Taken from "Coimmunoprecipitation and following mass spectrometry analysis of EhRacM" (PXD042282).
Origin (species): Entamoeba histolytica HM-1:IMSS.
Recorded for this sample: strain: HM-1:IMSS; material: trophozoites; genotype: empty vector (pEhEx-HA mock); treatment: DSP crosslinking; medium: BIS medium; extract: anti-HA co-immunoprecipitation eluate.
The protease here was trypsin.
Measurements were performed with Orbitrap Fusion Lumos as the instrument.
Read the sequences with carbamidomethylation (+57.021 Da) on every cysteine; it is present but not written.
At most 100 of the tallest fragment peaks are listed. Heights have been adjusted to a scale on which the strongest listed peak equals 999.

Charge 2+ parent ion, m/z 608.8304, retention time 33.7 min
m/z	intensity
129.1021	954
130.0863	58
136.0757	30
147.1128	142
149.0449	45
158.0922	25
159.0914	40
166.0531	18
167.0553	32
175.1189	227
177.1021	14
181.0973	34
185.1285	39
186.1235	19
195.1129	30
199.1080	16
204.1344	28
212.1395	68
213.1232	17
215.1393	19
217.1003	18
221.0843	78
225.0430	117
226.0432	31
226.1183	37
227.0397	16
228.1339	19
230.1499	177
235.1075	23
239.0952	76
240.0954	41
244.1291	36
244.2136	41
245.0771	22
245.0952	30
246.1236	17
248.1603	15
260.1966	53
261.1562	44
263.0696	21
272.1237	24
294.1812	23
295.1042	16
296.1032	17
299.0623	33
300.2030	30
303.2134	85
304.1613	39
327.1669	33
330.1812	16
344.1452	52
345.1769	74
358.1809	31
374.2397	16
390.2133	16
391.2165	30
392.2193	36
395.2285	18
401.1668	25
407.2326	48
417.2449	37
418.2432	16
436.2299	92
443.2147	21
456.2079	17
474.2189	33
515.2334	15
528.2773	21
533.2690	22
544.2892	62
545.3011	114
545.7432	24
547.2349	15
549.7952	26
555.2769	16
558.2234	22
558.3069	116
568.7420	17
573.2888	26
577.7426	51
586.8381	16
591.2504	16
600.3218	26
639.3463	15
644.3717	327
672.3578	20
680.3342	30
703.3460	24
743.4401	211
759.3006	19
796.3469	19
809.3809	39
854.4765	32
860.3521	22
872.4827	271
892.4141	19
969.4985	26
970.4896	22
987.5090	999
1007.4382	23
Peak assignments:
m/z 158.0922: y1-NH3
m/z 175.1189: y1
m/z 212.1395: b2-H2O
m/z 213.1232: b2-NH3
m/z 228.1339: internal-VQ
m/z 230.1499: b2
m/z 244.1291: internal-KD
m/z 245.0771: internal-DE
m/z 304.1613: y2
m/z 327.1669: b3-H2O
m/z 344.1452: internal-DEV
m/z 345.1769: b3
m/z 417.2449: y3
m/z 443.2147: internal-DEVV
m/z 456.2079: b4-H2O
m/z 474.2189: b4
m/z 528.2773: y4-NH3
m/z 545.3011: y4
m/z 549.7952: y9-NH3(2+)
m/z 555.2769: b5-H2O
m/z 558.3069: y9(2+)
m/z 573.2888: b5
m/z 600.3218: prec-NH3(2+)
m/z 644.3717: y5
m/z 672.3578: b6
m/z 743.4401: y6
m/z 854.4765: y7-H2O
m/z 872.4827: y7
m/z 969.4985: y8-H2O
m/z 970.4896: y8-NH3
m/z 987.5090: y8
Match: TKDEVVQIER
Probability: 99%
Modified residues: none; Error: +0.3 ppm; Matched intensity: 49%; Bond coverage: 9 of 9; From protein: WH2 domain-containing protein (EHI_016130, C4MAN6); Residues: 10-19; Neutral mass: 1215.646 Da